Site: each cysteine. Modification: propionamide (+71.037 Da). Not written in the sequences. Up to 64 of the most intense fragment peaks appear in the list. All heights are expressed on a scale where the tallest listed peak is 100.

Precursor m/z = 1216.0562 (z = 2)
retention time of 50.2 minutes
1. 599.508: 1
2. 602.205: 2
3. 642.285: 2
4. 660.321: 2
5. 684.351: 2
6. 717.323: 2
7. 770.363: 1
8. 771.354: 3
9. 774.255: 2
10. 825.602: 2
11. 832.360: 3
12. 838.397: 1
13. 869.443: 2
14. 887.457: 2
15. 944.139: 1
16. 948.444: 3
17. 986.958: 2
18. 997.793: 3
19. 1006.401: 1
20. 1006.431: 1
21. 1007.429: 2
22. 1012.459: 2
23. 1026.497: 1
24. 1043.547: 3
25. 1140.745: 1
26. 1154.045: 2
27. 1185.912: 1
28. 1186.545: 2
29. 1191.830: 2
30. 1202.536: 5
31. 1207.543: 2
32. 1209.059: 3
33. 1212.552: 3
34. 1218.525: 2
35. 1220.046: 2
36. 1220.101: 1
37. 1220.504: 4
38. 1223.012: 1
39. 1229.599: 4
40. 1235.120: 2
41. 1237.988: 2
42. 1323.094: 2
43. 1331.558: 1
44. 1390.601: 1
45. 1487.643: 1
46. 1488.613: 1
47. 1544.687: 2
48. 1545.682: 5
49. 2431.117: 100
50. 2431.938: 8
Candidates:
* AQTASSIEVGVGEPVSSDSGDEGPR, 0.90
Mass error: -6.9 ppm
Bonds covered: 8 of 24
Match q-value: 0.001
Protein: Serine/threonine-protein kinase WNK2 (WNK2, Q9Y3S1)
Measured neutral mass: 2430.098 Da
Residues the ladder does not order: A1-S5, S6-V9, P14-V15, S16-D18, S19-R25
Identified fragments: precursor = 2431.117; y12 = 1202.536; b13 = 1229.599; b11 = 1043.547; b13-NH3 = 1212.552; b8-NH3 = 771.354; precursor-NH3(2+) = 1207.543; y20(2+) = 986.958; y16 = 1544.687; b9-H2O = 869.443; y7 = 717.323; b9 = 887.457; b8-H2O = 770.363; y13 = 1331.558; y10 = 1006.401; b11-NH3 = 1026.497; y15 = 1487.643

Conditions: The sample was prepared from Homo sapiens. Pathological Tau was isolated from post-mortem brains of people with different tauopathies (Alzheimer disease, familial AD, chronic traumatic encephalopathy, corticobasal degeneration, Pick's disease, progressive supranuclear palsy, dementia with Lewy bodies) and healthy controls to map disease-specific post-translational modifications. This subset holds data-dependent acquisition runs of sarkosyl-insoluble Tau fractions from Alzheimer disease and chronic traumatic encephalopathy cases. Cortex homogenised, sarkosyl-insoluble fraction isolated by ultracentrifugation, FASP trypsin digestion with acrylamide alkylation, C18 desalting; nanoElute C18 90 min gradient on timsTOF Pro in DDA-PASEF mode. Sample conditions: material: cerebral cortex; clinical group: chronic traumatic encephalopathy; extract: sarkosyl-insoluble fraction. Digested with trypsin. Which instrument? timsTOF Pro.